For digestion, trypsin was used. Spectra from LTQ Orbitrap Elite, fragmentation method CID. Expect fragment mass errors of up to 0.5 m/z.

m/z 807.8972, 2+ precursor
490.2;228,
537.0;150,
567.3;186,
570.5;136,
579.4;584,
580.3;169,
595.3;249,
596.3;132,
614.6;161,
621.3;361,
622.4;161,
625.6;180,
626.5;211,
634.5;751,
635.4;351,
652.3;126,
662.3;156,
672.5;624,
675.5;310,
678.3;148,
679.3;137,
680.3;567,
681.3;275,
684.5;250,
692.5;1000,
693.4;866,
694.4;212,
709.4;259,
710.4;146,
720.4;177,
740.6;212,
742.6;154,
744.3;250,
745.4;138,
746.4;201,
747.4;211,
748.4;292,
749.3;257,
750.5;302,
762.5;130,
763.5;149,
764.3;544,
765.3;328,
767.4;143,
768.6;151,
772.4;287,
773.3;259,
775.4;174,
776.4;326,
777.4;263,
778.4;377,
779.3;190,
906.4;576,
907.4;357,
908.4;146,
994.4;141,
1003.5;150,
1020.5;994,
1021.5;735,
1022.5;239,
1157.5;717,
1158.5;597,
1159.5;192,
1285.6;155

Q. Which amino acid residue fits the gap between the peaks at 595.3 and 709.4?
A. The residue matching the gap of 114.1 is asparagine (N), residue mass 114.0.

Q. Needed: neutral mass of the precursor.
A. First m/z − 1.00728, then × 2: 1613.780 Da.

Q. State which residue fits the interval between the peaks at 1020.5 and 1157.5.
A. Here the gap is 137.0, a match for histidine (H) with its residue mass of 137.1.

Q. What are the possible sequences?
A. MVVQHNLTAMNSNR
Assignment confidence: 99%

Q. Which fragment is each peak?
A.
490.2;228 y(4),
537.0;150 ?,
567.3;186 a(5),
570.5;136 ?,
579.4;584 y(10)²⁺,
580.3;169 ?,
595.3;249 b(5),
596.3;132 ?,
614.6;161 ?,
621.3;361 y(5),
622.4;161 y(5) iso1,
625.6;180 ?,
626.5;211 ?,
634.5;751 ?,
635.4;351 ?,
652.3;126 ?,
662.3;156 ?,
672.5;624 ?,
675.5;310 ?,
678.3;148 ?,
679.3;137 ?,
680.3;567 ?,
681.3;275 ?,
684.5;250 ?,
692.5;1000 ?,
693.4;866 ?,
694.4;212 ?,
709.4;259 b(6),
710.4;146 b(6) iso1,
720.4;177 ?,
740.6;212 ?,
742.6;154 y(13)²⁺,
744.3;250 ?,
745.4;138 ?,
746.4;201 ?,
747.4;211 ?,
748.4;292 ?,
749.3;257 ?,
750.5;302 ?,
762.5;130 ?,
763.5;149 ?,
764.3;544 ?,
765.3;328 ?,
767.4;143 ?,
768.6;151 ?,
772.4;287 ?,
773.3;259 ?,
775.4;174 y(7)-H2O,
776.4;326 ?,
777.4;263 ?,
778.4;377 ?,
779.3;190 ?,
906.4;576 y(8),
907.4;357 y(8) iso1,
908.4;146 ?,
994.4;141 b(9),
1003.5;150 y(9)-NH3,
1020.5;994 y(9),
1021.5;735 y(9) iso1,
1022.5;239 ?,
1157.5;717 y(10),
1158.5;597 y(10) iso1,
1159.5;192 ?,
1285.6;155 y(11)

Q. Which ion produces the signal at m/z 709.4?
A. Ion: b(6). m/z: 709.4. Corresponds to the first 6 residues (MVVQHN), charge 1+.